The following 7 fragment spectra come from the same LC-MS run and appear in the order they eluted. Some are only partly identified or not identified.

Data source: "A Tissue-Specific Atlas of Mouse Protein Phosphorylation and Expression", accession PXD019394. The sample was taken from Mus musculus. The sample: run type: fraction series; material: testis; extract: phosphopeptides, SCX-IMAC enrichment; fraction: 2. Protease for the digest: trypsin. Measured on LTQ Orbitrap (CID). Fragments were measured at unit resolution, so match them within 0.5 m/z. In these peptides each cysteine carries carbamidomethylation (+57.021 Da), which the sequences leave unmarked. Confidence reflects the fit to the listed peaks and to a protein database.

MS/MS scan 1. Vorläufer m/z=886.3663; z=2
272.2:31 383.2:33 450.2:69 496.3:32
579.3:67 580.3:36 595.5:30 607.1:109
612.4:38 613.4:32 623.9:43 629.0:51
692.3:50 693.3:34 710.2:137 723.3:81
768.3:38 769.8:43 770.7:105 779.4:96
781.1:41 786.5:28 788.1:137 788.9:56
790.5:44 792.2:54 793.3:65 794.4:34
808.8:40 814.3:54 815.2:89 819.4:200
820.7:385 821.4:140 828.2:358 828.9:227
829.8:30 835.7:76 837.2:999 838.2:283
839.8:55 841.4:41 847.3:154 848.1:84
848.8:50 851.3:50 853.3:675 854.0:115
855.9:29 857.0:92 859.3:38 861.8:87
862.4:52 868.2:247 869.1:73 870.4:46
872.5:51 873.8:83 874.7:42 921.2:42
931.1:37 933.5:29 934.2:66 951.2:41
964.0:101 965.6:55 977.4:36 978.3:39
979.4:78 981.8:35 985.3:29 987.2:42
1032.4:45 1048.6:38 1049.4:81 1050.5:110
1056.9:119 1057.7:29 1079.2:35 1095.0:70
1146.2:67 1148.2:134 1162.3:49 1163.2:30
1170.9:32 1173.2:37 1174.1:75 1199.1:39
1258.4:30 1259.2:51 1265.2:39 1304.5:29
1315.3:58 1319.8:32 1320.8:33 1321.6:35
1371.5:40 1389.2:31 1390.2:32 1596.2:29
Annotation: 272.2 -> y2, 383.2 -> b4, 496.3 -> b5, 607.1 -> b6-NH3, 710.2 -> y6, 723.3 -> b7, 779.4 -> y7-H3PO4, 837.2 -> p-H3PO4²⁺, 934.2 -> y8, 951.2 -> y9-H3PO4, 1049.4 -> y9, 1050.5 -> y10-H3PO4, 1148.2 -> y10, 1258.4 -> y11-H2O, 1259.2 -> y11-NH3, 1371.5 -> y12-H2O
Putative peptide: APDVLQVDGS(ph)PSSS(ph)PR (tentative); or APDVLQVDGS(ph)PSS(ph)SPR (doubtful); or APDVLQVDGS(ph)PS(ph)SSPR (doubtful)
Positional isomers that this scan does not fully resolve.

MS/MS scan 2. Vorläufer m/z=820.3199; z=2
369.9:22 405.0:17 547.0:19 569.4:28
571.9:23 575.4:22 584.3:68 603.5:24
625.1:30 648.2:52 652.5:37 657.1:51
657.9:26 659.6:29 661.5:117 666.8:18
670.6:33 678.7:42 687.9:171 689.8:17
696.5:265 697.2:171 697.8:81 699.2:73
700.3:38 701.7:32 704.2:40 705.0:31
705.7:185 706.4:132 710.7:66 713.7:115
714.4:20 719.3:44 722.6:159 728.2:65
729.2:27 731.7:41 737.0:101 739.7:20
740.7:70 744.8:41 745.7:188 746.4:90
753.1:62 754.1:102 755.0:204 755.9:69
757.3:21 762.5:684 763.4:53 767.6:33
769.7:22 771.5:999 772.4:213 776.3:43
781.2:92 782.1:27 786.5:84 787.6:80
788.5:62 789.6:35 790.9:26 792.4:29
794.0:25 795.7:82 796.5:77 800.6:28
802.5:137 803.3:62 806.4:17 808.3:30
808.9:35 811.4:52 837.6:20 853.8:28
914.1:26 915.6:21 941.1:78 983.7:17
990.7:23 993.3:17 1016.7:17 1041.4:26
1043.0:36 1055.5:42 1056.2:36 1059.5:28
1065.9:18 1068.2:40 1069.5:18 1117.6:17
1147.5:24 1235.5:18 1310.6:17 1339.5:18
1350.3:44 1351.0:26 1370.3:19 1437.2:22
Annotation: 584.3 -> b5, 699.2 -> b6, 700.3 -> b6 isotope, 705.7 -> b13-H3PO4²⁺, 771.5 -> p-H3PO4²⁺, 786.5 -> b7, 941.1 -> y8, 1056.2 -> y9, 1339.5 -> b12-H3PO4, 1350.3 -> b11, 1437.2 -> b12
Putative peptide: LRNSLDSS(ph)DS(ph)DSAL (leaning); or LRNSLDS(ph)SDS(ph)DSAL (doubtful); or LRNSLDSS(ph)DSDS(ph)AL (doubtful); or LRNSLDS(ph)S(ph)DSDSAL (doubtful)
Positional isomers that this scan does not fully resolve.

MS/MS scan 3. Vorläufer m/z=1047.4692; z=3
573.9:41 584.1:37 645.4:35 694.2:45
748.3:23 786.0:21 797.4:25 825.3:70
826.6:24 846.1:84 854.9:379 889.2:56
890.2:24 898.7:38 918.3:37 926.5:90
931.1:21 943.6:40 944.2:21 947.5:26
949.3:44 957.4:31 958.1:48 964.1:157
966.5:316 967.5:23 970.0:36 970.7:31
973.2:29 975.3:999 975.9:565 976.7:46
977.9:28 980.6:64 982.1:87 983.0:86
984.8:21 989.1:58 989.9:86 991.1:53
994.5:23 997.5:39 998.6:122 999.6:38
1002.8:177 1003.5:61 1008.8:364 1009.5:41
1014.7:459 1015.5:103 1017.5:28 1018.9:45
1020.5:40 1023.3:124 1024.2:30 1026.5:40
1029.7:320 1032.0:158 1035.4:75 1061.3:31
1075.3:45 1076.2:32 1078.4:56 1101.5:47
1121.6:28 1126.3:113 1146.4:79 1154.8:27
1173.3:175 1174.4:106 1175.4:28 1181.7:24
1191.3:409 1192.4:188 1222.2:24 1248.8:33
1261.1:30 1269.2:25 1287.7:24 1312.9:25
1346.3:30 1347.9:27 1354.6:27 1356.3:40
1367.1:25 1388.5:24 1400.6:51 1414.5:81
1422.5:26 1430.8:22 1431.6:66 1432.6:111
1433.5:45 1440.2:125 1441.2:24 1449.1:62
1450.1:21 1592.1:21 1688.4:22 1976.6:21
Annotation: 825.3 -> y9, 846.1 -> y18-H2O²⁺, 854.9 -> y18²⁺, 975.3 -> y21²⁺, 997.5 -> b22-H3PO4²⁺, 1014.7 -> p-H3PO4³⁺, 1023.3 -> y22-H2O²⁺ or y22-NH3²⁺, 1032.0 -> y22²⁺, 1078.4 -> b11, 1126.3 -> y24²⁺, 1191.3 -> b12, 1192.4 -> b12 isotope, 1414.5 -> b15-H2O or y31-H3PO4²⁺, 1432.6 -> b15, 1433.5 -> b15 isotope, 1440.2 -> b31-H2O²⁺
Putative peptide: TNLTSQSSATSLPGSPGS(ph)PGSPGS(ph)PGSPGSVPK (tentative); or TNLTSQSSATSLPGSPGS(ph)PGSPGSPGS(ph)PGSVPK (doubtful); or TNLTSQSSATSLPGSPGS(ph)PGSPGSPGSPGS(ph)VPK (doubtful)
Positional isomers that this scan does not fully resolve.

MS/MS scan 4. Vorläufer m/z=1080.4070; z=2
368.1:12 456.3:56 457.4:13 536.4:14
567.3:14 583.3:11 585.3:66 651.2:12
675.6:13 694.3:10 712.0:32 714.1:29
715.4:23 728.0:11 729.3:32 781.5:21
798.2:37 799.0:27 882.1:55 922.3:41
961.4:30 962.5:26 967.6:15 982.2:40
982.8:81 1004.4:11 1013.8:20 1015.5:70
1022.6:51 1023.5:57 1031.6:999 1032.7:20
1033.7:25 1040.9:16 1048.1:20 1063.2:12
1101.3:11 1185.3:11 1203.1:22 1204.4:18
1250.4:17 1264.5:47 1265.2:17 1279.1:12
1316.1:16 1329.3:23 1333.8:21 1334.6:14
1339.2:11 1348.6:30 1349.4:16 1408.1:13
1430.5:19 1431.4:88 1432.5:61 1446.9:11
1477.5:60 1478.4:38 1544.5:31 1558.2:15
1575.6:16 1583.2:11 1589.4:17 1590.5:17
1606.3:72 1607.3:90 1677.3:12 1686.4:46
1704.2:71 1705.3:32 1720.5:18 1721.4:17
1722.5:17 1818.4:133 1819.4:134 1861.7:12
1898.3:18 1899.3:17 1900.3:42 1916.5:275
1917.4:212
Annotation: 456.3 -> y4, 457.4 -> y4 isotope, 585.3 -> y5, 714.1 -> y6, 729.3 -> b7, 798.2 -> b8-H3PO4, 882.1 -> y15-H3PO4²⁺, 961.4 -> b9-H3PO4, 1031.6 -> p-H3PO4²⁺, 1185.3 -> b11-H3PO4, 1264.5 -> y10, 1348.6 -> b12-H3PO4, 1349.4 -> b12-H3PO4 isotope, 1431.4 -> y11, 1432.5 -> y11 isotope, 1477.5 -> b13-H3PO4, 1478.4 -> b13-H3PO4 isotope, 1544.5 -> y12, 1686.4 -> b14-H2O, 1818.4 -> b16-H3PO4, 1819.4 -> b16-H3PO4 isotope, 1916.5 -> b16, 1917.4 -> b16 isotope
Putative peptide: GLEDSNIS(ph)YGS(ph)YEEPDPK (fairly confident)

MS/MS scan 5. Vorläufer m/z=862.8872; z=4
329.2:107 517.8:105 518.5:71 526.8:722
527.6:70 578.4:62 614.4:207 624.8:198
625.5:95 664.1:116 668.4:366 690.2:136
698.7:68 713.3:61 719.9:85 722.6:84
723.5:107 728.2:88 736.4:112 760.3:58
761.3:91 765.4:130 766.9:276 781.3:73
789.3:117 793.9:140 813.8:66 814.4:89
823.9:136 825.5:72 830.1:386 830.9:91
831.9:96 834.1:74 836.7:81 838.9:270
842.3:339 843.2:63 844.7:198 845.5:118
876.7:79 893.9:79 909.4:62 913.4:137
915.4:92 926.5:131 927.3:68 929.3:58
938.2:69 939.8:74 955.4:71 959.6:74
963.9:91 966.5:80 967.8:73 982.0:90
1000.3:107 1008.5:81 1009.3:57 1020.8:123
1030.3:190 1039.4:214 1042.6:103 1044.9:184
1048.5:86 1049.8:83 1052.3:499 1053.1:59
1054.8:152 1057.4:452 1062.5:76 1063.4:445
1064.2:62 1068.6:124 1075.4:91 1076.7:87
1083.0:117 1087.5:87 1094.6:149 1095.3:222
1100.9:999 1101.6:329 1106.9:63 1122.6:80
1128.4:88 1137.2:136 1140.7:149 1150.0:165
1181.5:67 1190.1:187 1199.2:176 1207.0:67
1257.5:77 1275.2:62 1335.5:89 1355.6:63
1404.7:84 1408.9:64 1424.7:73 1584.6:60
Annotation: 329.2 -> y3, 526.8 -> y10²⁺, 614.4 -> y6, 624.8 -> y12²⁺, 668.4 -> y13²⁺, 713.3 -> b7-H3PO4, 728.2 -> y7, 823.9 -> y16²⁺, 842.3 -> y8, 843.2 -> y8 isotope, 915.4 -> y18²⁺, 955.4 -> y9, 963.9 -> y19²⁺, 1048.5 -> b19-H2O²⁺, 1052.3 -> y10, 1053.1 -> y10 isotope, 1057.4 -> b19²⁺ or b10-H3PO4, 1100.9 -> b20²⁺, 1190.1 -> b22-H2O²⁺, 1199.2 -> b22²⁺, 1257.5 -> b12-H3PO4, 1335.5 -> y13, 1355.6 -> b12
Putative peptide: AQS(ph)TNQTQTDSLS(ph)PSPNPVSPVPLNNPTSGPR (doubtful); or AQST(ph)NQTQTDSLS(ph)PSPNPVSPVPLNNPTSGPR (doubtful); or AQSTNQT(ph)QTDSLS(ph)PSPNPVSPVPLNNPTSGPR (doubtful); or AQSTNQTQTDSLS(ph)PS(ph)PNPVSPVPLNNPTSGPR (doubtful)
Positional isomers that this scan does not fully resolve.

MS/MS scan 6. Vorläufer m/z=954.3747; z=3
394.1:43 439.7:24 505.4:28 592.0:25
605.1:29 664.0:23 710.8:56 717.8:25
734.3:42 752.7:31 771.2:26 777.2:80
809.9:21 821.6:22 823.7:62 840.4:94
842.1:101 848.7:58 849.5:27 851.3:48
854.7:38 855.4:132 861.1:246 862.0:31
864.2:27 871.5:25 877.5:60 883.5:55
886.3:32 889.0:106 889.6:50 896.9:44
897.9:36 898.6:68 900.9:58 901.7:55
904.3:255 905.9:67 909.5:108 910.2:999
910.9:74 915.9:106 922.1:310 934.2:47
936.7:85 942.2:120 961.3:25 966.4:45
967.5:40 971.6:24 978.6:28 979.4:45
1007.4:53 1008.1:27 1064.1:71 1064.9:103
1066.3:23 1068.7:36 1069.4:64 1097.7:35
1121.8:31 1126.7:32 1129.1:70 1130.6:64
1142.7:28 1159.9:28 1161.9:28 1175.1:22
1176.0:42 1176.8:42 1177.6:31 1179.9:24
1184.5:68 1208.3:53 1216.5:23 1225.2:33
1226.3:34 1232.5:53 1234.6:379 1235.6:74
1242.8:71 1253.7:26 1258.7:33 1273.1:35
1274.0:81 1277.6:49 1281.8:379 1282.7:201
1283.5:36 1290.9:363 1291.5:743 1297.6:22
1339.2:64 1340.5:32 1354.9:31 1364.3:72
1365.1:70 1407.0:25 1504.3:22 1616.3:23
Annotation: 394.1 -> y3, 734.3 -> b7, 777.2 -> y12²⁺, 842.1 -> y13²⁺, 922.1 -> p-H3PO4³⁺, 942.2 -> y15²⁺, 979.4 -> b9, 1007.4 -> y16²⁺, 1064.9 -> y17²⁺, 1066.3 -> b10, 1069.4 -> y8, 1129.1 -> y18²⁺, 1234.6 -> b21²⁺, 1258.7 -> y21²⁺, 1281.8 -> b22-H2O²⁺, 1290.9 -> b22²⁺
Putative peptide: EESTSAENMSLETLRNS(ph)S(ph)PEDLFD (fairly confident)

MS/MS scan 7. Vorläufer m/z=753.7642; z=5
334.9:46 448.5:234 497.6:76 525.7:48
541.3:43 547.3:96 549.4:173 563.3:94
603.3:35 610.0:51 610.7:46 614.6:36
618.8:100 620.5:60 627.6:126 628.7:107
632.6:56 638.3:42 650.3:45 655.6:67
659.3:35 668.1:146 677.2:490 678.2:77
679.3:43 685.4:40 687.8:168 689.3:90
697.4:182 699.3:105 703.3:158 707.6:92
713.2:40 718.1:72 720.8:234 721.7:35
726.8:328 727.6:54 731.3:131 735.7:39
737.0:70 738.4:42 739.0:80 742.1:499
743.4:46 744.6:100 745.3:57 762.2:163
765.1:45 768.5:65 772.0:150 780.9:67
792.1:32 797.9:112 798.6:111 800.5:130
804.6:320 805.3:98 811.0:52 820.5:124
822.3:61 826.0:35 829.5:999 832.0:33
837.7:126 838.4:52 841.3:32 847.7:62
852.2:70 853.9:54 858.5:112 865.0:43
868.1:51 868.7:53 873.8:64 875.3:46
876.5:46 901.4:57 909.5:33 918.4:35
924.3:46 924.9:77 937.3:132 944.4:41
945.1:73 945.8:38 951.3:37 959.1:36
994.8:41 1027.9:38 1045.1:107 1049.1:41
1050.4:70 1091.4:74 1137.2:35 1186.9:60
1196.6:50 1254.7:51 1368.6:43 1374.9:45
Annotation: 448.5 -> y3, 549.4 -> y4, 563.3 -> b12²⁺, 620.5 -> y5, 689.3 -> y6-H2O, 707.6 -> y6, 726.8 -> b15²⁺, 731.3 -> y14²⁺, 805.3 -> y7-NH3, 822.3 -> y7, 829.5 -> y16²⁺, 937.3 -> y8, 959.1 -> y19²⁺, 1254.7 -> b13
Putative peptide: LAS(ph)PSGSTSSGLEVVAPEVTSAPVSGPGILDDSATICR (tentative); or LASPSGSTS(ph)SGLEVVAPEVTSAPVSGPGILDDSATICR (doubtful); or LASPSGSTSS(ph)GLEVVAPEVTSAPVSGPGILDDSATICR (doubtful); or LASPS(ph)GSTSSGLEVVAPEVTSAPVSGPGILDDSATICR (doubtful)
Positional isomers that this scan does not fully resolve.